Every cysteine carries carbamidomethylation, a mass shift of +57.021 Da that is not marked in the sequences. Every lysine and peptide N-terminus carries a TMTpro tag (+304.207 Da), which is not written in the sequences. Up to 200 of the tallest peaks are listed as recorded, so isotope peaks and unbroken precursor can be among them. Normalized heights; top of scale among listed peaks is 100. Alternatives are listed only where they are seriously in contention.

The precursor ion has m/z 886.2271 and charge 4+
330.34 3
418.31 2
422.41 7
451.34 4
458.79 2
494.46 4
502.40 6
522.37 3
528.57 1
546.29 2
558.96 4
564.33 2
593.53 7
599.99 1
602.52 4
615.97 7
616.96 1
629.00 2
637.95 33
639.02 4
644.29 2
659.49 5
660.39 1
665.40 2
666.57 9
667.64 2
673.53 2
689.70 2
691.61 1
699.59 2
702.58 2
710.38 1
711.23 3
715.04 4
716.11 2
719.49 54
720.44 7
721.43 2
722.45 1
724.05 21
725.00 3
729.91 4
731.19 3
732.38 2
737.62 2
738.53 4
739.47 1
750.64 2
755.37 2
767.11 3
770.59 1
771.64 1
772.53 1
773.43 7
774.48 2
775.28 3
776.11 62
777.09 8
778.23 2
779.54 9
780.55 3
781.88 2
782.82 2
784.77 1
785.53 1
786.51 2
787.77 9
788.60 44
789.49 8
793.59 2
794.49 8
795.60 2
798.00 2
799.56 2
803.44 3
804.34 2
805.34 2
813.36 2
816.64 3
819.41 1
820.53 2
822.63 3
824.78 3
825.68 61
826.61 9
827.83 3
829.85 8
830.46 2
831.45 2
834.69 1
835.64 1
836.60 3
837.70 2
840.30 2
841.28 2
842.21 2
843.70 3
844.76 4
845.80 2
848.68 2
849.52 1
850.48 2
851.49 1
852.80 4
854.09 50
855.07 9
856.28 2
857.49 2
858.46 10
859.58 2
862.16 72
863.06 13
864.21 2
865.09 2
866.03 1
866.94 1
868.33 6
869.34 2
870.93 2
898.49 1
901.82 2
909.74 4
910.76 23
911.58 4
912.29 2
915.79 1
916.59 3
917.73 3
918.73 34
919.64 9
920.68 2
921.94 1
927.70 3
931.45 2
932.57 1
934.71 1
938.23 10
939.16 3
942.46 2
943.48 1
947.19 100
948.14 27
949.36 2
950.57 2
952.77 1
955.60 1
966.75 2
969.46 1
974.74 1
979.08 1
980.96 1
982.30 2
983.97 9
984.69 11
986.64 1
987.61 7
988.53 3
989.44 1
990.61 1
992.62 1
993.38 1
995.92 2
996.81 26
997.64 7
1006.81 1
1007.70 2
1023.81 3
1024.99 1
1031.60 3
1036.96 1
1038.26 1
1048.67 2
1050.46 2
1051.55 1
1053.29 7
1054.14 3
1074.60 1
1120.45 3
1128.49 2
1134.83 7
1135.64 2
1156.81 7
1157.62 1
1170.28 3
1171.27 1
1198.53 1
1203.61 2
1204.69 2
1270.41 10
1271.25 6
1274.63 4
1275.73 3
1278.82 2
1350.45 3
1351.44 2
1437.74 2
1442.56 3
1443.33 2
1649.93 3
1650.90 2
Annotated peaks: 451.34 = y(1); 522.37 = y(2); 666.57 = y(9)++; 724.05 = y(10)++; 788.60 = y(11)++; 862.16 = y(12)++; 918.73 = y(13)++; 947.19 = y(14)++; 996.81 = y(15)++; 1170.28 = y(18)++; 418.31 = b(1); 916.59 = b(6); 987.61 = b(7); 1203.61 = b(9); 1274.63 = b(10); 637.95 = b(10)++; 1437.74 = b(11); 719.49 = b(11)++; 776.11 = b(12)++; 1649.93 = b(13); 825.68 = b(13)++; 854.09 = b(14)++; 910.76 = b(15)++; 983.97 = b(16)++; 1270.41 = b(21)++; 938.23 = y(14)-H2O++; 988.53 = b(7) iso1; 1204.69 = b(9) iso1; 1275.73 = b(10) iso1; 1650.90 = b(13) iso1
Likeliest peptide: IGALQEASEAYLVGLFEDTNLCAIHAK [confident]
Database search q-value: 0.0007
Peptide ends: one end was not made by the enzyme
Residues the ladder does not order: G2-E6, S8-E9, T19-L21, C22-H25

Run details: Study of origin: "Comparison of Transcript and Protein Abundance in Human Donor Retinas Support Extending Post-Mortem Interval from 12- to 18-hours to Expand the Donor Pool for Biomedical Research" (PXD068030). Material from Homo sapiens was analysed. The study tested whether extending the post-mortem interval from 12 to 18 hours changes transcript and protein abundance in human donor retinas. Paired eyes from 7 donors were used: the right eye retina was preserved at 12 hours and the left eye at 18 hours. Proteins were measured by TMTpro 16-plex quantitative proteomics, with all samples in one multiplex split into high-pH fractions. Sample conditions: material: retina (macular punch inferior to fovea); mixed in multiplex: post-mortem interval 12 h and 18 h, 7 donors; fraction: high pH fraction 32% acetonitrile. Protein cleavage by trypsin. Spectra were acquired by CID fragmentation; the instrument was Orbitrap Eclipse. Expect fragment mass errors of up to 0.5 m/z.